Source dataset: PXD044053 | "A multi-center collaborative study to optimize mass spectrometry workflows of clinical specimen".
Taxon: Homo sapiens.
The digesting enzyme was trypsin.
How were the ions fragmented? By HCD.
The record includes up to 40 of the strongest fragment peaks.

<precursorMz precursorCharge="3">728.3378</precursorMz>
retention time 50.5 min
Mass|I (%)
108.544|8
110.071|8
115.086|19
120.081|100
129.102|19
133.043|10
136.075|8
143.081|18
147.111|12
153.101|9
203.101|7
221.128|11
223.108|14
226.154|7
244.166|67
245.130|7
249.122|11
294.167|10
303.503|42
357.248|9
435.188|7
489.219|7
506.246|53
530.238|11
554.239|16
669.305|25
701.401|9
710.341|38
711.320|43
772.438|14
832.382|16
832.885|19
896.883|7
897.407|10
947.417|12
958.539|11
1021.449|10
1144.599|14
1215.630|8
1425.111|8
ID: AAFTEC(+57.02)C(+57.02)QAADK(+58.01)AAC(+57.02)LLPK, 75%
Matched peaks: a2 (115.086), F immonium (120.081), y1-H2O (129.102), C(cam) immonium (133.043), b2 (143.081), y1 (147.111), internal-FT-CO (221.128), y2-H2O (226.154), y2 (244.166), internal-FT (249.122), y3 (357.248), y6 (701.401), y7 (772.438), y14 2+ (832.382), y14 2+ M+1 (832.885), y16 2+ (947.417), y8 (958.539), y10 (1144.599), y11 (1215.630)